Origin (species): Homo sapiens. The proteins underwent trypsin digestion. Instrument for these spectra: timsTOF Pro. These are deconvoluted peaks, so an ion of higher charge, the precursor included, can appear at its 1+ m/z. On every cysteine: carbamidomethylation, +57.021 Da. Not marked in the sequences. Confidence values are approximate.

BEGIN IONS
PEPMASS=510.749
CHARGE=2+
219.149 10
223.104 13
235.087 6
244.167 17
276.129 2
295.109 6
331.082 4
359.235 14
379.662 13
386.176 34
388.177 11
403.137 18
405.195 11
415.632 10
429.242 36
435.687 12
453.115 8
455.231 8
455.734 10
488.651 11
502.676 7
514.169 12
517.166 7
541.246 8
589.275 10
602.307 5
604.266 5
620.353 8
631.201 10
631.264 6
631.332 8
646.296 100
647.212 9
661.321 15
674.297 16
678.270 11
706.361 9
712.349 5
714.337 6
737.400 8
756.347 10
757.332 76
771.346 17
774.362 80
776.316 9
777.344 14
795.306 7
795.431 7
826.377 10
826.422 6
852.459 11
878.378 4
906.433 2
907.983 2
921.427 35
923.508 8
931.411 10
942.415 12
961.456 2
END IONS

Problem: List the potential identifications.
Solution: VFQGCGQPK
Posterior probability: 99%
Lower-ranked matches: none

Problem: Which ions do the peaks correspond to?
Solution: y2 +PK 244.17; y4 +GQ 429.24; y5 +C 589.28; y6 +G 646.30; y7 +Q 774.36; y8 +F 921.43; b7 777.34; y7-17 757.33; b6-18 631.26; a2 219.15; int QGCG 403.14

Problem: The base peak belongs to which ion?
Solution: That's y6 at m/z 646.296, in other words the last 6 residues (GCGQPK), charge 1+.

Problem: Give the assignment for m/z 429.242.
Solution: For m/z 429.242, the assignment is y4: the last 4 residues (GQPK), charge 1+.